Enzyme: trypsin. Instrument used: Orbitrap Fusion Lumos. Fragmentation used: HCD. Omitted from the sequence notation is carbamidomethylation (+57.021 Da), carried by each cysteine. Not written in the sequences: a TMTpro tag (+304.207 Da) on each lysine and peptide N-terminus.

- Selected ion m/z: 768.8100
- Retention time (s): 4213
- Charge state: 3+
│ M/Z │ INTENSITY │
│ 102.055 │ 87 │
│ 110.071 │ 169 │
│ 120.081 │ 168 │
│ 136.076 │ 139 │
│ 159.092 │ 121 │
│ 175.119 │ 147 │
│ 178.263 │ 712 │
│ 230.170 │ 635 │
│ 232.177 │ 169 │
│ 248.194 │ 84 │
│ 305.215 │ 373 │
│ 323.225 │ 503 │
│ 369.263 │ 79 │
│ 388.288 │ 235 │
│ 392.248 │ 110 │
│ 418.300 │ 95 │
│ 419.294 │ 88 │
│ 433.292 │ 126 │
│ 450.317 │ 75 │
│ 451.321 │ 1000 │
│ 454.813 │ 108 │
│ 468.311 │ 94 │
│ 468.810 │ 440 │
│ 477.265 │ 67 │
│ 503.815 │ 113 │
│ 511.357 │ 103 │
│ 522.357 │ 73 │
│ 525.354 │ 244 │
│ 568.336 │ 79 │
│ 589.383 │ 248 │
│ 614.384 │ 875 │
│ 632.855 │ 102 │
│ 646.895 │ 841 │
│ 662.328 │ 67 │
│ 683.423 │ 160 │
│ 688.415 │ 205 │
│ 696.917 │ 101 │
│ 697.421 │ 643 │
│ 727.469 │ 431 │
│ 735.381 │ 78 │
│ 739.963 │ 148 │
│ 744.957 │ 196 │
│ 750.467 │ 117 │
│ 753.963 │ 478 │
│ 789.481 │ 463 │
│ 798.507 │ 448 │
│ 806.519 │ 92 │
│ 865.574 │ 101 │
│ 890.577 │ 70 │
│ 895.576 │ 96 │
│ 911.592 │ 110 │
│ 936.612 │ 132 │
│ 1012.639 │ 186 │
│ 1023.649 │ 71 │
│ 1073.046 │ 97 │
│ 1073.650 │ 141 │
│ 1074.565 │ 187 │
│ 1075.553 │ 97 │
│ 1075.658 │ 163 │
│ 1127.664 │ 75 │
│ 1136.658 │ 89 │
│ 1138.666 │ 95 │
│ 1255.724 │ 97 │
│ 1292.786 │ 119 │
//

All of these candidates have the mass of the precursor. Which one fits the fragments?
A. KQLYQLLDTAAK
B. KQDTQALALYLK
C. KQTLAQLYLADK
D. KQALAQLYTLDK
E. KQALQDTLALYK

Option: E; peptide: KQALQDTLALYK.

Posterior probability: 99%
Fragment ions:
451.321 y1
614.384 y2
727.469 y3
798.507 y4
911.592 y5
1012.639 y6
1127.664 y7
1255.724 y8
369.263 b1²⁺
865.574 b2
433.292 b2²⁺
936.612 b3
468.810 b3²⁺
525.354 b4²⁺
589.383 b5²⁺
1292.786 b6
646.895 b6²⁺
697.421 b7²⁺
753.963 b8²⁺
789.481 b9²⁺
688.415 b7-H2O²⁺
744.957 b8-H2O²⁺
136.076 Y immonium
305.215 cleaved tag